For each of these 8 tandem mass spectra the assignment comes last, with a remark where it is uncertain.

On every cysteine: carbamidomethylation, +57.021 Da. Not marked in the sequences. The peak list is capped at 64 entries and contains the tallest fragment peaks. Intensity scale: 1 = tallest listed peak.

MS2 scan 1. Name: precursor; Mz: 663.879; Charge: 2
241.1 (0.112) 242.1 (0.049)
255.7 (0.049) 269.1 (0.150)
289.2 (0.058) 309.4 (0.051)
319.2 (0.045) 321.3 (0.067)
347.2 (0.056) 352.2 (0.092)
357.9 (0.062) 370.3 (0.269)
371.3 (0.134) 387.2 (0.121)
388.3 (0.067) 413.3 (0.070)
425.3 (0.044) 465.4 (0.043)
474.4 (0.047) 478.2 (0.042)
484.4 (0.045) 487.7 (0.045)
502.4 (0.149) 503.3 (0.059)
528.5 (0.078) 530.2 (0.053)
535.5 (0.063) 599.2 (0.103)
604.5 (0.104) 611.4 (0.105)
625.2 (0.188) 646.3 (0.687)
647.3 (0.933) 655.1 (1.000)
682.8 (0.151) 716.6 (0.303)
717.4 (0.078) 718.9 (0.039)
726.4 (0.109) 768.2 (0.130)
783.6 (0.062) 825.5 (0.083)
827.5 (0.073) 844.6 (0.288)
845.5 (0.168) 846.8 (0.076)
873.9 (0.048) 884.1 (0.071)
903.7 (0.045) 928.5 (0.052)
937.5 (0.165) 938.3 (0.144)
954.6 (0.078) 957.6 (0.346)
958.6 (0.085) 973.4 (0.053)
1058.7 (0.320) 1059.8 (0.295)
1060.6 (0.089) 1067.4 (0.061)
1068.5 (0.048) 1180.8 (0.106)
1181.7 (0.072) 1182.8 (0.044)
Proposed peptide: [+26.0157]-ELTLQDVELLK
ID confidence: more likely than not
Precursor neutral mass: 1325.743 Da
Labelled peaks:
241.1 (0.112)[a2] 242.1 (0.049)[unassigned]
255.7 (0.049)[unassigned] 269.1 (0.150)[b2]
289.2 (0.058)[unassigned] 309.4 (0.051)[unassigned]
319.2 (0.045)[unassigned] 321.3 (0.067)[unassigned]
347.2 (0.056)[unassigned] 352.2 (0.092)[b3-H2O]
357.9 (0.062)[unassigned] 370.3 (0.269)[b3]
371.3 (0.134)[unassigned] 387.2 (0.121)[unassigned]
388.3 (0.067)[unassigned] 413.3 (0.070)[unassigned]
425.3 (0.044)[unassigned] 465.4 (0.043)[b4-H2O]
474.4 (0.047)[unassigned] 478.2 (0.042)[unassigned]
484.4 (0.045)[y4-H2O] 487.7 (0.045)[unassigned]
502.4 (0.149)[y4] 503.3 (0.059)[y4 isotope]
528.5 (0.078)[unassigned] 530.2 (0.053)[unassigned]
535.5 (0.063)[unassigned] 599.2 (0.103)[unassigned]
604.5 (0.104)[unassigned] 611.4 (0.105)[b5]
625.2 (0.188)[unassigned] 646.3 (0.687)[unassigned]
647.3 (0.933)[unassigned] 655.1 (1.000)[precursor-H2O 2+]
682.8 (0.151)[unassigned] 716.6 (0.303)[y6]
717.4 (0.078)[y6 isotope] 718.9 (0.039)[unassigned]
726.4 (0.109)[b6] 768.2 (0.130)[unassigned]
783.6 (0.062)[unassigned] 825.5 (0.083)[b7]
827.5 (0.073)[y7-NH3] 844.6 (0.288)[y7]
845.5 (0.168)[y7 isotope] 846.8 (0.076)[unassigned]
873.9 (0.048)[unassigned] 884.1 (0.071)[unassigned]
903.7 (0.045)[unassigned] 928.5 (0.052)[unassigned]
937.5 (0.165)[b8-NH3] 938.3 (0.144)[unassigned]
954.6 (0.078)[b8] 957.6 (0.346)[y8]
958.6 (0.085)[y8 isotope] 973.4 (0.053)[unassigned]
1058.7 (0.320)[y9] 1059.8 (0.295)[unassigned]
1060.6 (0.089)[unassigned] 1067.4 (0.061)[unassigned]
1068.5 (0.048)[unassigned] 1180.8 (0.106)[b10]
1181.7 (0.072)[b10 isotope] 1182.8 (0.044)[unassigned]

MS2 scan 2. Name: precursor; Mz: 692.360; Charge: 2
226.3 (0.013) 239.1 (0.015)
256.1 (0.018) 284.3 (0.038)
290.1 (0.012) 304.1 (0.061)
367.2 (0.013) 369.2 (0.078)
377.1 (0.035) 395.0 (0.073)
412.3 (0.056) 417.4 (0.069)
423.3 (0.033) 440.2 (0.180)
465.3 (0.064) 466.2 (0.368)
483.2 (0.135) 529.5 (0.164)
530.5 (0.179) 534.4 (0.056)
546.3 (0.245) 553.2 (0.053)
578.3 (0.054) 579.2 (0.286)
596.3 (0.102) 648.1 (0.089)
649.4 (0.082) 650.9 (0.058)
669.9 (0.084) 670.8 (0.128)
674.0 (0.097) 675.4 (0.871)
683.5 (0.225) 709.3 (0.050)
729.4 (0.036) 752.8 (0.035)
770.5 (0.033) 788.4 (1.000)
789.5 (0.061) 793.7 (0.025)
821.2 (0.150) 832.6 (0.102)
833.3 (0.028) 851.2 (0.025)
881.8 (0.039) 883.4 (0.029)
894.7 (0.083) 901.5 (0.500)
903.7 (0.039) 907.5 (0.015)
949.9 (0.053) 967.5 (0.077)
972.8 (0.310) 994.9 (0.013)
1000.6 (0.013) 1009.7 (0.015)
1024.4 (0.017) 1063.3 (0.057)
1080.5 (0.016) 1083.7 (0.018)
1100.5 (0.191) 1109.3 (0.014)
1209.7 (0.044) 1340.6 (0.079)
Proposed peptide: [+26.0157]-QEQALLEEIER
ID confidence: more likely than not
Precursor neutral mass: 1382.705 Da
Labelled peaks:
226.3 (0.013)[unassigned] 239.1 (0.015)[unassigned]
256.1 (0.018)[unassigned] 284.3 (0.038)[b2]
290.1 (0.012)[unassigned] 304.1 (0.061)[y2]
367.2 (0.013)[unassigned] 369.2 (0.078)[unassigned]
377.1 (0.035)[unassigned] 395.0 (0.073)[unassigned]
412.3 (0.056)[b3] 417.4 (0.069)[y3]
423.3 (0.033)[unassigned] 440.2 (0.180)[unassigned]
465.3 (0.064)[b4-H2O] 466.2 (0.368)[b4-NH3]
483.2 (0.135)[b4] 529.5 (0.164)[unassigned]
530.5 (0.179)[unassigned] 534.4 (0.056)[unassigned]
546.3 (0.245)[y4] 553.2 (0.053)[unassigned]
578.3 (0.054)[b5-H2O] 579.2 (0.286)[b5-NH3]
596.3 (0.102)[b5] 648.1 (0.089)[unassigned]
649.4 (0.082)[unassigned] 650.9 (0.058)[unassigned]
669.9 (0.084)[unassigned] 670.8 (0.128)[unassigned]
674.0 (0.097)[unassigned] 675.4 (0.871)[y5]
683.5 (0.225)[precursor-H2O 2+] 709.3 (0.050)[b6]
729.4 (0.036)[unassigned] 752.8 (0.035)[unassigned]
770.5 (0.033)[y6-H2O] 788.4 (1.000)[y6]
789.5 (0.061)[y6 isotope] 793.7 (0.025)[unassigned]
821.2 (0.150)[unassigned] 832.6 (0.102)[unassigned]
833.3 (0.028)[unassigned] 851.2 (0.025)[unassigned]
881.8 (0.039)[unassigned] 883.4 (0.029)[y7-H2O]
894.7 (0.083)[unassigned] 901.5 (0.500)[y7]
903.7 (0.039)[unassigned] 907.5 (0.015)[unassigned]
949.9 (0.053)[unassigned] 967.5 (0.077)[b8]
972.8 (0.310)[y8] 994.9 (0.013)[unassigned]
1000.6 (0.013)[unassigned] 1009.7 (0.015)[unassigned]
1024.4 (0.017)[unassigned] 1063.3 (0.057)[unassigned]
1080.5 (0.016)[b9] 1083.7 (0.018)[unassigned]
1100.5 (0.191)[y9] 1109.3 (0.014)[unassigned]
1209.7 (0.044)[b10] 1340.6 (0.079)[unassigned]

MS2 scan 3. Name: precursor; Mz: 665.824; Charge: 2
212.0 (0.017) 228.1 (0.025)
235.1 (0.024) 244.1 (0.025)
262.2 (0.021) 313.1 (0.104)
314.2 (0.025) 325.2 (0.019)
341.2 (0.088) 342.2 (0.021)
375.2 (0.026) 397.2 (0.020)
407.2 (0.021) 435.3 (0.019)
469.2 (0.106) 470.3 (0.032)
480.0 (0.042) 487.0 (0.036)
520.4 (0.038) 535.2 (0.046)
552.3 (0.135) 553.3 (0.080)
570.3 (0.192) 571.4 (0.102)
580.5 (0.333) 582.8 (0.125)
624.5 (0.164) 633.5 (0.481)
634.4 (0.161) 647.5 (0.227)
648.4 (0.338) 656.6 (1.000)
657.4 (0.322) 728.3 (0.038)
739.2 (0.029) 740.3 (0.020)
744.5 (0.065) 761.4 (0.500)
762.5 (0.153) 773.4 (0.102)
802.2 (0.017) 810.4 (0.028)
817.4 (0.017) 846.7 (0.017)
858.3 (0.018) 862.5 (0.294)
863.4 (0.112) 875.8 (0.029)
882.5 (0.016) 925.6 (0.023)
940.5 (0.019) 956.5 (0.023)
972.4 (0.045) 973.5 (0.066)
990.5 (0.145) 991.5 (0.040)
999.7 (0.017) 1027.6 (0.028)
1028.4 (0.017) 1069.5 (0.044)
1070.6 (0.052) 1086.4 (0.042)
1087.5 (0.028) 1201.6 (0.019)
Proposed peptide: [+26.0157]-SGGLQTPECLSR
ID confidence: highly likely
Mods: an acetaldehyde adduct on the N-terminus | Bond coverage: 7 of 11 | Precursor neutral mass: 1329.633 Da | Order not fixed by the main ion series: S1-G3, P7-E8, S11-R12
Labelled peaks:
212.0 (0.017)[unassigned] 228.1 (0.025)[b3]
235.1 (0.024)[unassigned] 244.1 (0.025)[y2-H2O]
262.2 (0.021)[y2] 313.1 (0.104)[unassigned]
314.2 (0.025)[unassigned] 325.2 (0.019)[unassigned]
341.2 (0.088)[b4] 342.2 (0.021)[unassigned]
375.2 (0.026)[y3] 397.2 (0.020)[unassigned]
407.2 (0.021)[unassigned] 435.3 (0.019)[unassigned]
469.2 (0.106)[b5] 470.3 (0.032)[b5 isotope]
480.0 (0.042)[unassigned] 487.0 (0.036)[unassigned]
520.4 (0.038)[unassigned] 535.2 (0.046)[y4]
552.3 (0.135)[b6-H2O or y9 2+] 553.3 (0.080)[unassigned]
570.3 (0.192)[b6] 571.4 (0.102)[unassigned]
580.5 (0.333)[unassigned] 582.8 (0.125)[unassigned]
624.5 (0.164)[unassigned] 633.5 (0.481)[unassigned]
634.4 (0.161)[unassigned] 647.5 (0.227)[unassigned]
648.4 (0.338)[unassigned] 656.6 (1.000)[precursor-H2O 2+]
657.4 (0.322)[unassigned] 728.3 (0.038)[unassigned]
739.2 (0.029)[unassigned] 740.3 (0.020)[unassigned]
744.5 (0.065)[unassigned] 761.4 (0.500)[y6]
762.5 (0.153)[y6 isotope] 773.4 (0.102)[unassigned]
802.2 (0.017)[unassigned] 810.4 (0.028)[unassigned]
817.4 (0.017)[unassigned] 846.7 (0.017)[unassigned]
858.3 (0.018)[unassigned] 862.5 (0.294)[y7]
863.4 (0.112)[y7 isotope] 875.8 (0.029)[unassigned]
882.5 (0.016)[unassigned] 925.6 (0.023)[unassigned]
940.5 (0.019)[unassigned] 956.5 (0.023)[b9]
972.4 (0.045)[y8-H2O] 973.5 (0.066)[y8-NH3]
990.5 (0.145)[y8] 991.5 (0.040)[y8 isotope]
999.7 (0.017)[unassigned] 1027.6 (0.028)[unassigned]
1028.4 (0.017)[unassigned] 1069.5 (0.044)[b10]
1070.6 (0.052)[unassigned] 1086.4 (0.042)[unassigned]
1087.5 (0.028)[unassigned] 1201.6 (0.019)[unassigned]

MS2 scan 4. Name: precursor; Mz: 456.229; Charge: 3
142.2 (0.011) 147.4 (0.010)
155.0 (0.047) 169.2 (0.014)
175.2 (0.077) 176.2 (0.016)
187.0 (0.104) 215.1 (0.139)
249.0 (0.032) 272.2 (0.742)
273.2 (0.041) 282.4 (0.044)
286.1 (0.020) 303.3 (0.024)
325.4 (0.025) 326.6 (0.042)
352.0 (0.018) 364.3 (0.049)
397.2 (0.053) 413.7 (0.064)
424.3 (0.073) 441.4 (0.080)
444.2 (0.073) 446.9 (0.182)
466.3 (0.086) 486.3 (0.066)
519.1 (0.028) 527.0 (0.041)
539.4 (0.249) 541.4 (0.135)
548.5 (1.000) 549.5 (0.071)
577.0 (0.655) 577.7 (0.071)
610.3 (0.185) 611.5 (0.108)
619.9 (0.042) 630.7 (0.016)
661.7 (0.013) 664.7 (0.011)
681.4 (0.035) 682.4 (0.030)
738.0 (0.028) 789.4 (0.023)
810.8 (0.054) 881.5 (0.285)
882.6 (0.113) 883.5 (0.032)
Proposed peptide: AE[+14.0157]AEAGSPRPDPR
ID confidence: highly likely
Mods: methylation on E2 | Formula: C56H91N19O21 | Bond coverage: 7 of 12 | Precursor neutral mass: 1365.665 Da | Order not fixed by the main ion series: A1-E2, E4-A5, G6-P8, P10-D11
Labelled peaks:
142.2 (0.011)[unassigned] 147.4 (0.010)[unassigned]
155.0 (0.047)[unassigned] 169.2 (0.014)[unassigned]
175.2 (0.077)[y1] 176.2 (0.016)[unassigned]
187.0 (0.104)[unassigned] 215.1 (0.139)[b2]
249.0 (0.032)[unassigned] 272.2 (0.742)[y2]
273.2 (0.041)[unassigned] 282.4 (0.044)[unassigned]
286.1 (0.020)[b3] 303.3 (0.024)[unassigned]
325.4 (0.025)[unassigned] 326.6 (0.042)[unassigned]
352.0 (0.018)[unassigned] 364.3 (0.049)[b8 2+]
397.2 (0.053)[b4-H2O] 413.7 (0.064)[unassigned]
424.3 (0.073)[unassigned] 441.4 (0.080)[y8 2+]
444.2 (0.073)[unassigned] 446.9 (0.182)[unassigned]
466.3 (0.086)[y4-H2O] 486.3 (0.066)[b5]
519.1 (0.028)[unassigned] 527.0 (0.041)[unassigned]
539.4 (0.249)[b11-H2O 2+] 541.4 (0.135)[y10 2+]
548.5 (1.000)[b11 2+] 549.5 (0.071)[unassigned]
577.0 (0.655)[y11 2+] 577.7 (0.071)[unassigned]
610.3 (0.185)[unassigned] 611.5 (0.108)[unassigned]
619.9 (0.042)[unassigned] 630.7 (0.016)[unassigned]
661.7 (0.013)[unassigned] 664.7 (0.011)[unassigned]
681.4 (0.035)[unassigned] 682.4 (0.030)[unassigned]
738.0 (0.028)[unassigned] 789.4 (0.023)[unassigned]
810.8 (0.054)[unassigned] 881.5 (0.285)[y8]
882.6 (0.113)[y8 isotope] 883.5 (0.032)[b9]

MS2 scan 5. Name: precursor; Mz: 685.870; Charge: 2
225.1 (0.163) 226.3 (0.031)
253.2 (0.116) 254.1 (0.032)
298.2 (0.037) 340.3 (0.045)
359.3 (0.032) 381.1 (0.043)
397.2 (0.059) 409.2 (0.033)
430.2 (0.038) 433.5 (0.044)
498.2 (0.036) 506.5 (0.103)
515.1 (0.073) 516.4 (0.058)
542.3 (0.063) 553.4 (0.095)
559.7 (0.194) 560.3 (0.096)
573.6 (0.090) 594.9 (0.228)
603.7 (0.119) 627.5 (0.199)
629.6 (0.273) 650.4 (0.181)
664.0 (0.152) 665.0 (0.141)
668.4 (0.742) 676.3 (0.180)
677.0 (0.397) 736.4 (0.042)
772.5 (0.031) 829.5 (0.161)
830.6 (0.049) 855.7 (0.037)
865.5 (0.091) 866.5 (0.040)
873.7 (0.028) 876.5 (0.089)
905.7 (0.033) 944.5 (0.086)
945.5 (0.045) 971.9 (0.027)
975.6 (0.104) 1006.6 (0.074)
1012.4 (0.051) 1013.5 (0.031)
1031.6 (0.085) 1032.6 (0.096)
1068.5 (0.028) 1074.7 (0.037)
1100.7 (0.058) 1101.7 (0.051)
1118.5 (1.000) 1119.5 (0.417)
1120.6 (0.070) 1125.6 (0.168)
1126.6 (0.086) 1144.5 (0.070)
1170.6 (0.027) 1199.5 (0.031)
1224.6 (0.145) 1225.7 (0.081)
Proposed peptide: [+26.0157]-LISSDGHEFIVK
ID confidence: about even
Precursor neutral mass: 1369.725 Da
Labelled peaks:
225.1 (0.163)[a2] 226.3 (0.031)[unassigned]
253.2 (0.116)[b2] 254.1 (0.032)[unassigned]
298.2 (0.037)[unassigned] 340.3 (0.045)[b3]
359.3 (0.032)[y3] 381.1 (0.043)[unassigned]
397.2 (0.059)[unassigned] 409.2 (0.033)[b4-H2O]
430.2 (0.038)[unassigned] 433.5 (0.044)[unassigned]
498.2 (0.036)[unassigned] 506.5 (0.103)[y4]
515.1 (0.073)[unassigned] 516.4 (0.058)[y9 2+]
542.3 (0.063)[b5] 553.4 (0.095)[unassigned]
559.7 (0.194)[unassigned] 560.3 (0.096)[unassigned]
573.6 (0.090)[unassigned] 594.9 (0.228)[unassigned]
603.7 (0.119)[unassigned] 627.5 (0.199)[unassigned]
629.6 (0.273)[unassigned] 650.4 (0.181)[unassigned]
664.0 (0.152)[unassigned] 665.0 (0.141)[unassigned]
668.4 (0.742)[unassigned] 676.3 (0.180)[unassigned]
677.0 (0.397)[precursor-H2O 2+] 736.4 (0.042)[b7]
772.5 (0.031)[y6] 829.5 (0.161)[y7]
830.6 (0.049)[y7 isotope] 855.7 (0.037)[unassigned]
865.5 (0.091)[b8] 866.5 (0.040)[b8 isotope]
873.7 (0.028)[unassigned] 876.5 (0.089)[unassigned]
905.7 (0.033)[unassigned] 944.5 (0.086)[y8]
945.5 (0.045)[y8 isotope] 971.9 (0.027)[unassigned]
975.6 (0.104)[unassigned] 1006.6 (0.074)[unassigned]
1012.4 (0.051)[b9] 1013.5 (0.031)[unassigned]
1031.6 (0.085)[y9] 1032.6 (0.096)[unassigned]
1068.5 (0.028)[unassigned] 1074.7 (0.037)[unassigned]
1100.7 (0.058)[y10-H2O] 1101.7 (0.051)[y10-H2O isotope]
1118.5 (1.000)[y10] 1119.5 (0.417)[y10 isotope]
1120.6 (0.070)[unassigned] 1125.6 (0.168)[b10]
1126.6 (0.086)[b10 isotope] 1144.5 (0.070)[unassigned]
1170.6 (0.027)[unassigned] 1199.5 (0.031)[unassigned]
1224.6 (0.145)[b11] 1225.7 (0.081)[b11 isotope]

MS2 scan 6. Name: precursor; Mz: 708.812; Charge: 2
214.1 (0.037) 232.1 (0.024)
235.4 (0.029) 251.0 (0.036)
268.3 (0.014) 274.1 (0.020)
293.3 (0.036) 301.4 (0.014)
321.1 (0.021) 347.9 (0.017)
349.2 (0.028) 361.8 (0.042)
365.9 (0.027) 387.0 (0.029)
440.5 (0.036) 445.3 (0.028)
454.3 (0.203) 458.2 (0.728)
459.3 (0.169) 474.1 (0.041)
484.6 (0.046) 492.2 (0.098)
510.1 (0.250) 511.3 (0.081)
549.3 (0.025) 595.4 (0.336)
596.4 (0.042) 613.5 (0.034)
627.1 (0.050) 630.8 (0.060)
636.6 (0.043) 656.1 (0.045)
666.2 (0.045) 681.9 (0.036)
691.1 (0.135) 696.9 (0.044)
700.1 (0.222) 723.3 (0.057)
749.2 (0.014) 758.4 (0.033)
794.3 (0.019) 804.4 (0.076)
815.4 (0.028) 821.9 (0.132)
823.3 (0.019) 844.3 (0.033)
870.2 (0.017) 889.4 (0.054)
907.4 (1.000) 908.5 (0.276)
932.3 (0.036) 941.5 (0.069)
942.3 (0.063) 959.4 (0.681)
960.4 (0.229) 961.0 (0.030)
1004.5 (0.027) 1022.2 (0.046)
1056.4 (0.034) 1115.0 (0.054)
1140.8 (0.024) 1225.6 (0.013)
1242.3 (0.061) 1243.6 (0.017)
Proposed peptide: SGSM[+31.9898]DPSGAHPSVR
ID confidence: highly likely
Mods: dioxidation on M4 | Formula: C55H89N19O23S | Bond coverage: 8 of 13 | Precursor neutral mass: 1415.609 Da | Order not fixed by the main ion series: S1-S3, M4-D5, P6-S7, G8-A9
Labelled peaks:
214.1 (0.037)[b3-H2O] 232.1 (0.024)[b3]
235.4 (0.029)[unassigned] 251.0 (0.036)[unassigned]
268.3 (0.014)[unassigned] 274.1 (0.020)[y2]
293.3 (0.036)[unassigned] 301.4 (0.014)[unassigned]
321.1 (0.021)[unassigned] 347.9 (0.017)[unassigned]
349.2 (0.028)[unassigned] 361.8 (0.042)[unassigned]
365.9 (0.027)[unassigned] 387.0 (0.029)[unassigned]
440.5 (0.036)[unassigned] 445.3 (0.028)[unassigned]
454.3 (0.203)[y9 2+] 458.2 (0.728)[y4]
459.3 (0.169)[y4 isotope] 474.1 (0.041)[unassigned]
484.6 (0.046)[unassigned] 492.2 (0.098)[b5-H2O]
510.1 (0.250)[b5] 511.3 (0.081)[b5 isotope]
549.3 (0.025)[unassigned] 595.4 (0.336)[y5]
596.4 (0.042)[y5 isotope] 613.5 (0.034)[unassigned]
627.1 (0.050)[unassigned] 630.8 (0.060)[unassigned]
636.6 (0.043)[unassigned] 656.1 (0.045)[unassigned]
666.2 (0.045)[unassigned] 681.9 (0.036)[unassigned]
691.1 (0.135)[unassigned] 696.9 (0.044)[unassigned]
700.1 (0.222)[precursor-H2O 2+] 723.3 (0.057)[y7]
749.2 (0.014)[unassigned] 758.4 (0.033)[unassigned]
794.3 (0.019)[unassigned] 804.4 (0.076)[b9-H2O]
815.4 (0.028)[unassigned] 821.9 (0.132)[unassigned]
823.3 (0.019)[unassigned] 844.3 (0.033)[unassigned]
870.2 (0.017)[unassigned] 889.4 (0.054)[y9-H2O]
907.4 (1.000)[y9] 908.5 (0.276)[y9 isotope]
932.3 (0.036)[unassigned] 941.5 (0.069)[unassigned]
942.3 (0.063)[unassigned] 959.4 (0.681)[b10]
960.4 (0.229)[b10 isotope] 961.0 (0.030)[unassigned]
1004.5 (0.027)[y10-H2O] 1022.2 (0.046)[unassigned]
1056.4 (0.034)[b11] 1115.0 (0.054)[unassigned]
1140.8 (0.024)[unassigned] 1225.6 (0.013)[unassigned]
1242.3 (0.061)[b13] 1243.6 (0.017)[unassigned]

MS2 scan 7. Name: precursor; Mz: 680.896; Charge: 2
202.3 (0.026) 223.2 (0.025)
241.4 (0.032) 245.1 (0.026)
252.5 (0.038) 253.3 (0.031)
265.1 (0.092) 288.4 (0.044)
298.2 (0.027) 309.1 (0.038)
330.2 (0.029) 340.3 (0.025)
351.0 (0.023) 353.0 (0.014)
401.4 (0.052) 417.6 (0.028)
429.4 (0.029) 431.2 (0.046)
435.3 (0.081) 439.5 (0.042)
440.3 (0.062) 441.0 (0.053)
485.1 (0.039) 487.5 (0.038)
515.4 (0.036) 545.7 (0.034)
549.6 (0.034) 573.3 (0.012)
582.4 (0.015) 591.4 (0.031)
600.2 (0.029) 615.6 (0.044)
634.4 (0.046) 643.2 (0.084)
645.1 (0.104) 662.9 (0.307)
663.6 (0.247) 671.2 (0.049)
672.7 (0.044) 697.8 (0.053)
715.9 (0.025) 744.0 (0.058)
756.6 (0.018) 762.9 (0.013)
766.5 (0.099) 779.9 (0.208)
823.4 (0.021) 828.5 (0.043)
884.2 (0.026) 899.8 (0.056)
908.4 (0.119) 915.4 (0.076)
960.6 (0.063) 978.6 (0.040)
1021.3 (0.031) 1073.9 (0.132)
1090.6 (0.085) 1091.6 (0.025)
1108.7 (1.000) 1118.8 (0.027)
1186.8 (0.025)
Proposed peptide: [+26.0157]-IISLETYNLLR
ID confidence: more likely than not
Precursor neutral mass: 1359.777 Da
Labelled peaks:
202.3 (0.026)[unassigned] 223.2 (0.025)[unassigned]
241.4 (0.032)[unassigned] 245.1 (0.026)[unassigned]
252.5 (0.038)[unassigned] 253.3 (0.031)[unassigned]
265.1 (0.092)[unassigned] 288.4 (0.044)[y2]
298.2 (0.027)[unassigned] 309.1 (0.038)[unassigned]
330.2 (0.029)[unassigned] 340.3 (0.025)[b3]
351.0 (0.023)[unassigned] 353.0 (0.014)[unassigned]
401.4 (0.052)[y3] 417.6 (0.028)[unassigned]
429.4 (0.029)[unassigned] 431.2 (0.046)[unassigned]
435.3 (0.081)[b4-H2O] 439.5 (0.042)[unassigned]
440.3 (0.062)[unassigned] 441.0 (0.053)[unassigned]
485.1 (0.039)[unassigned] 487.5 (0.038)[unassigned]
515.4 (0.036)[y4] 545.7 (0.034)[unassigned]
549.6 (0.034)[unassigned] 573.3 (0.012)[unassigned]
582.4 (0.015)[b5] 591.4 (0.031)[unassigned]
600.2 (0.029)[unassigned] 615.6 (0.044)[unassigned]
634.4 (0.046)[unassigned] 643.2 (0.084)[unassigned]
645.1 (0.104)[unassigned] 662.9 (0.307)[unassigned]
663.6 (0.247)[unassigned] 671.2 (0.049)[unassigned]
672.7 (0.044)[unassigned] 697.8 (0.053)[unassigned]
715.9 (0.025)[unassigned] 744.0 (0.058)[unassigned]
756.6 (0.018)[unassigned] 762.9 (0.013)[unassigned]
766.5 (0.099)[unassigned] 779.9 (0.208)[unassigned]
823.4 (0.021)[unassigned] 828.5 (0.043)[b7-H2O]
884.2 (0.026)[unassigned] 899.8 (0.056)[unassigned]
908.4 (0.119)[y7] 915.4 (0.076)[unassigned]
960.6 (0.063)[b8] 978.6 (0.040)[unassigned]
1021.3 (0.031)[unassigned] 1073.9 (0.132)[b9]
1090.6 (0.085)[y9-H2O] 1091.6 (0.025)[y9-H2O isotope]
1108.7 (1.000)[y9] 1118.8 (0.027)[unassigned]
1186.8 (0.025)[b10]

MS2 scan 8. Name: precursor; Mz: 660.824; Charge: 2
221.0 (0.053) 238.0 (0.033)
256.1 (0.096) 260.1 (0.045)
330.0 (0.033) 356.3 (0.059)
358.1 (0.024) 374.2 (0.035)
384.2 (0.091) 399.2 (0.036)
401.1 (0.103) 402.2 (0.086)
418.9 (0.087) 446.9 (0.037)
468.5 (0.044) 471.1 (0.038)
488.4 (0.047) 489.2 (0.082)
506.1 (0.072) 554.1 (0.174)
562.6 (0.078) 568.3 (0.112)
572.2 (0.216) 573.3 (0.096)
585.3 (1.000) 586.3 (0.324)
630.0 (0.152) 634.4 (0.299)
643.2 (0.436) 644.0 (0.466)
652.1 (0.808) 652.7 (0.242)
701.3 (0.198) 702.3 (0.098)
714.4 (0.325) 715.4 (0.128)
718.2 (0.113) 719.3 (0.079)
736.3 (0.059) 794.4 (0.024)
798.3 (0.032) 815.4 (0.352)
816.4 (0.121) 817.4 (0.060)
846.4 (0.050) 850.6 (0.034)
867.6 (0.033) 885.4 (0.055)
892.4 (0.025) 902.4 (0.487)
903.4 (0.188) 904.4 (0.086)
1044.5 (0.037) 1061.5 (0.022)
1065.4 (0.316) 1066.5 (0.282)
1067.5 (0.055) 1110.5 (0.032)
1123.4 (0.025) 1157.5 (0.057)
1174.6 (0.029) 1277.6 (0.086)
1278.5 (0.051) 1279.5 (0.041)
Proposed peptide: [+26.0157]-QTYSTEPNNLK
ID confidence: more likely than not
Precursor neutral mass: 1319.633 Da
Labelled peaks:
221.0 (0.053)[unassigned] 238.0 (0.033)[b2-H2O]
256.1 (0.096)[b2] 260.1 (0.045)[y2]
330.0 (0.033)[unassigned] 356.3 (0.059)[y3-H2O]
358.1 (0.024)[unassigned] 374.2 (0.035)[y3]
384.2 (0.091)[unassigned] 399.2 (0.036)[y7-H2O 2+]
401.1 (0.103)[b3-H2O] 402.2 (0.086)[unassigned]
418.9 (0.087)[unassigned] 446.9 (0.037)[unassigned]
468.5 (0.044)[unassigned] 471.1 (0.038)[unassigned]
488.4 (0.047)[unassigned] 489.2 (0.082)[b4-NH3]
506.1 (0.072)[b4] 554.1 (0.174)[unassigned]
562.6 (0.078)[unassigned] 568.3 (0.112)[y5-NH3]
572.2 (0.216)[unassigned] 573.3 (0.096)[unassigned]
585.3 (1.000)[y5] 586.3 (0.324)[y5 isotope]
630.0 (0.152)[unassigned] 634.4 (0.299)[unassigned]
643.2 (0.436)[unassigned] 644.0 (0.466)[unassigned]
652.1 (0.808)[precursor-H2O 2+] 652.7 (0.242)[precursor-NH3 2+]
701.3 (0.198)[unassigned] 702.3 (0.098)[unassigned]
714.4 (0.325)[y6] 715.4 (0.128)[y6 isotope]
718.2 (0.113)[b6-H2O] 719.3 (0.079)[unassigned]
736.3 (0.059)[b6] 794.4 (0.024)[unassigned]
798.3 (0.032)[y7-NH3] 815.4 (0.352)[y7]
816.4 (0.121)[y7 isotope] 817.4 (0.060)[unassigned]
846.4 (0.050)[unassigned] 850.6 (0.034)[unassigned]
867.6 (0.033)[unassigned] 885.4 (0.055)[y8-NH3]
892.4 (0.025)[unassigned] 902.4 (0.487)[y8]
903.4 (0.188)[y8 isotope] 904.4 (0.086)[unassigned]
1044.5 (0.037)[b9-NH3] 1061.5 (0.022)[b9]
1065.4 (0.316)[y9] 1066.5 (0.282)[unassigned]
1067.5 (0.055)[unassigned] 1110.5 (0.032)[unassigned]
1123.4 (0.025)[unassigned] 1157.5 (0.057)[b10-NH3]
1174.6 (0.029)[b10] 1277.6 (0.086)[unassigned]
1278.5 (0.051)[unassigned] 1279.5 (0.041)[unassigned]

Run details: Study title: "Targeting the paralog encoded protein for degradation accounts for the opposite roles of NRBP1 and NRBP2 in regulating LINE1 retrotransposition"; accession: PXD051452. Sample: Homo sapiens. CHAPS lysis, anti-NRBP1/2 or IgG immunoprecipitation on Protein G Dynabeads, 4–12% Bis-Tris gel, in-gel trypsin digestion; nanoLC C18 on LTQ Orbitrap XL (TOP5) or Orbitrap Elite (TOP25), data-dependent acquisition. Enzyme: trypsin. Low-resolution MS/MS; allow 0.5 m/z on fragment masses.